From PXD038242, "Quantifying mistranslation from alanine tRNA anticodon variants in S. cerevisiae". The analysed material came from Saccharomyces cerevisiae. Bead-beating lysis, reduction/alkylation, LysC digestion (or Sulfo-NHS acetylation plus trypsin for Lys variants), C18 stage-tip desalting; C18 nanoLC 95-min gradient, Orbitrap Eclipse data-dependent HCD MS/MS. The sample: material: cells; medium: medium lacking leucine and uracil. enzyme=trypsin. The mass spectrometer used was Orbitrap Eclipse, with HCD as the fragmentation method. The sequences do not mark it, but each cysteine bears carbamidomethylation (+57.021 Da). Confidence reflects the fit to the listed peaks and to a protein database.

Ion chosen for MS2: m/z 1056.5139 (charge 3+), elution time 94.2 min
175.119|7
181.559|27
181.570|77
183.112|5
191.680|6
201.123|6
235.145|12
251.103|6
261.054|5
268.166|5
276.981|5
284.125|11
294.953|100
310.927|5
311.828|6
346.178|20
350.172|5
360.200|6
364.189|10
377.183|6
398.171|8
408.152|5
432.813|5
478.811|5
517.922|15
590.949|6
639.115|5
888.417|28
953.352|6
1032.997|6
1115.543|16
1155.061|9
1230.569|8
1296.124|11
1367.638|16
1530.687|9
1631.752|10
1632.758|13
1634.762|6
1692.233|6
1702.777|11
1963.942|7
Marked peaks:
175.12: y1
183.11: b2-H2O
201.12: b2
284.13: internal PDA
346.18: b3-H2O
350.17: internal SYV
360.20: y3
364.19: b3
377.18: internal YVN
888.42: y8
1115.54: y10
1230.57: y11
1296.12: y23++
1367.64: y12
1530.69: y13
1631.75: y14
1632.76: y14 13C
1702.78: y15
Leading candidate: ISYVNPDALMTFLATYHDNLPTSNENAR (0.90)
Modified residues: none
Theoretical neutral mass: 3166.5030 Da
Matched intensity: 36%
Bonds covered: 12 of 27
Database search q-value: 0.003
Protein match: Importin beta-like protein KAP120 (KAP120, Q02932)
Residues: 833-860
Order taken from the database: I1-S2, V4-N5, P6-L13, N19-L20, P21-E25, N26-A27